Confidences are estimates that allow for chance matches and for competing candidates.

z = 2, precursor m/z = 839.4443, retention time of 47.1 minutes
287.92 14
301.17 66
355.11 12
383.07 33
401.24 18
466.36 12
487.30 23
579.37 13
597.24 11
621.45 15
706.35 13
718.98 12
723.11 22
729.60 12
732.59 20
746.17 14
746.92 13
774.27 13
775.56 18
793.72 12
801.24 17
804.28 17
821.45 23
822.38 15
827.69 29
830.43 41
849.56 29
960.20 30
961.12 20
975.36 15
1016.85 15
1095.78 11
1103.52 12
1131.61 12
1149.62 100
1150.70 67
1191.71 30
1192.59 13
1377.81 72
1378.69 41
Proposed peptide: ADTLKPWHELWPGK
Probability correct: 0.99
Not ruled out: none in contention
Calculated mass: 1676.8675 Da
Cleavages seen: 5 of 13
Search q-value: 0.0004
Observed mass: 1676.874 Da
Peak identities: y3 301.17; b4 401.24; y4 487.30; y13²⁺ 804.28; p-H2O²⁺ 830.43; y9-H2O 1131.61; y9 1149.62; y9 13C 1150.70; b10 1191.71; b10 13C 1192.59; b11 1377.81; b11 13C 1378.69

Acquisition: This sample is of Cutibacterium granulosum DSM 20700 origin. Protein digestion was performed with trypsin. Peptides were fragmented with CID and the spectra were recorded on Orbitrap Fusion Lumos. Fragments were measured at unit resolution, so match them within 0.5 m/z.